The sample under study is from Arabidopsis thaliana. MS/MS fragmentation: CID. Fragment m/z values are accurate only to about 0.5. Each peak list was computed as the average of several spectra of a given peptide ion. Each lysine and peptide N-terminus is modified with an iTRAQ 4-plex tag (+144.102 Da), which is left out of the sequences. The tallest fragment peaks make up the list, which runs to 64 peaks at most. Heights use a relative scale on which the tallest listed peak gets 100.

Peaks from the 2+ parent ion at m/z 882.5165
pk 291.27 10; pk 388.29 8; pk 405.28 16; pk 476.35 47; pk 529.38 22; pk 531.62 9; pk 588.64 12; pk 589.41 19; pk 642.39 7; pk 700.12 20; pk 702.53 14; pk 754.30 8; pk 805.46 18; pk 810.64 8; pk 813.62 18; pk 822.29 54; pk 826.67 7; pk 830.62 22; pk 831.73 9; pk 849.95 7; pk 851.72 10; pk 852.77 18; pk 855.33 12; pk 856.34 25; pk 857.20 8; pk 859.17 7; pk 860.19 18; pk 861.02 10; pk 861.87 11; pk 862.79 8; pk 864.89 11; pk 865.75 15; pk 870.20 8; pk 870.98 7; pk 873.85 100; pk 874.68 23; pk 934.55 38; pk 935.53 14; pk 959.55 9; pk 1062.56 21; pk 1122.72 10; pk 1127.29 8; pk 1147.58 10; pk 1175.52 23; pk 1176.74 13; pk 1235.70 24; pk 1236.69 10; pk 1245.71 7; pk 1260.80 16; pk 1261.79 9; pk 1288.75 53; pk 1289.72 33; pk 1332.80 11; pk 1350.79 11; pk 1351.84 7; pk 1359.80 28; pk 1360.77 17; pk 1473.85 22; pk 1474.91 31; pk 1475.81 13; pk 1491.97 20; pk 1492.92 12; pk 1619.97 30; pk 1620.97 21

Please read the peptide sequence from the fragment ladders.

Neutral mass 1763.018 Da (precursor m/z 882.5165, 2+).

Start at 19.018 (water plus a proton) and follow the y series from the C-terminus:
y1 291.27: +272.25 = K(+144.10)
y2 405.28: +114.01 = N
y3 476.35: +71.07 = A
y4 589.41: +113.06 = L/I
y5 702.53: +113.12 = L/I
y6 830.62: +128.09 = Q
y7 959.55: +128.93 = E
y8 1122.72: +163.17 = Y
y9 1235.70: +112.98 = L/I
y10 1350.79: +115.09 = D
From: last y ion; to: whole peptide (MH+); difference: 413.24 = tentatively L/I + R, after taking off the terminal +144.10, order unknown

b ions in order from the N-terminus, measured from a proton (1.007):
b ion 529.38: +528.37 = an open gap
b ion 642.39: +113.01 = L/I
b ion 805.46: +163.07 = Y
b ion 934.55: +129.09 = E
b ion 1062.56: +128.01 = Q
b ion 1288.75: +226.19 = tentatively E + P, or L/I + L/I, order unknown
b ion 1359.80: +71.05 = A
b ion 1473.85: +114.05 = N
Subtracting water and the last b ion from MH+: 272.17 = K(+144.10)

These singly charged ions give only part of the sequence: <gap 413.24>DLYEQLLANK. Each L may be isoleucine.

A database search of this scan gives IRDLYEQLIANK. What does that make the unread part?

Gap 413.24 -> (+144.10)-IR (413.287)
The peptide's calculated mass is 1763.019 Da.

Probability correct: 0.99
Marked peaks: 873.85 = precursor-H2O^2+, 1288.75 = b9, 476.35 = y3, 934.55 = b6, 1289.72 = b9 M+1, 1359.80 = b10, 1235.70 = y9, 830.62 = y6, 529.38 = b3, 1473.85 = b11, 1062.56 = b7, 589.41 = y4, 805.46 = b5, 1360.77 = b10 M+1, 405.28 = y2, 1260.80 = a9, 935.53 = b6 M+1, 702.53 = y5, 1332.80 = y10-H2O, 1350.79 = y10, 1236.69 = y9 M+1, 1122.72 = y8, 291.27 = y1, 959.55 = y7, 831.73 = y6 M+1, 388.29 = y2-NH3, 754.30 = y11^2+, 1351.84 = y10 M+1, 642.39 = b4